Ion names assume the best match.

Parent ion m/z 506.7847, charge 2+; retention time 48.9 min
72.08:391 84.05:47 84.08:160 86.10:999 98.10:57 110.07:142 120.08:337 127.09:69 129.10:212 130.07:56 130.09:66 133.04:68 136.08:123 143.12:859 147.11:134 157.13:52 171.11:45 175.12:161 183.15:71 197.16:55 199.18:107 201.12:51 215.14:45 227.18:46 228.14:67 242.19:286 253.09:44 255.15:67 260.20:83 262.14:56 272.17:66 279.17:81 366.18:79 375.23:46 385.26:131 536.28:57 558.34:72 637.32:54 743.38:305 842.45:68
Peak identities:
- imm(V), 72.08
- imm(L/I), 86.10
- a1, 143.12
- b1, 171.11
- y1, 175.12
- a2, 242.19
- y2-NH3, 255.15
- y2, 272.17
- y3, 385.26
- y6, 743.38
- y7, 842.45
Sequence: [Carbamidomethyl]-IVGWDLPR
Conf.: strong
Not ruled out: none in contention
Mods: carbamidomethylation on the N-terminus
Monoisotopic mass: 1011.5502 Da
Error: +4.6 ppm
Intensity explained: 57%
Bond coverage: 5 of 7
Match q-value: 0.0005
Protein's organism: Streptomyces peucetius
Residues the ladder does not order: G3-D5

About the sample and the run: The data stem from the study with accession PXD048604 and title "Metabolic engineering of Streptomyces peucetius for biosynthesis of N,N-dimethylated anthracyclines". The specimen is from Streptomyces peucetius subsp. caesius. The protease used was trypsin. Fragmentation: HCD; instrument: Q Exactive HF.